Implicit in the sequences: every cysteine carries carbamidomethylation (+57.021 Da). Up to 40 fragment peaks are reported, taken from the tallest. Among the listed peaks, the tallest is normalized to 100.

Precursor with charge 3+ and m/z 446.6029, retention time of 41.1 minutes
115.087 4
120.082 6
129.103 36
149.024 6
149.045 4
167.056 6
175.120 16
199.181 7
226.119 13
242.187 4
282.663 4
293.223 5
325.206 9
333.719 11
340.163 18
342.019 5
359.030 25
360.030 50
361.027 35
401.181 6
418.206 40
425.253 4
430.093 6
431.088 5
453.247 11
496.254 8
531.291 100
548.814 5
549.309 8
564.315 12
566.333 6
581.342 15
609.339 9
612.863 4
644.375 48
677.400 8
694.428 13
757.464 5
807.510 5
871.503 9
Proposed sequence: LKPQNLLINER
ID confidence: firm
Modifications: none
Molecular formula: C59H104N18O17
Theoretical neutral mass: 1336.7827 Da
Explained intensity: 58%
Cleavages seen: 8 of 10
Annotated peaks:
mz,ion
175.12,y1
226.12,internal-PQ
242.19,b2
282.66,b5-NH3 2+
340.16,internal-PQN
401.18,y3-NH3
418.21,y3
453.25,internal-PQNL
531.29,y4
548.81,y9 2+
564.32,b5-NH3
566.33,internal-PQNLL
581.34,b5
612.86,y10 2+
644.38,y5
677.40,b6-NH3
694.43,b6
757.46,y6
807.51,b7
871.50,y7

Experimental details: The sample is from Homo sapiens. MS/MS fragmentation: HCD.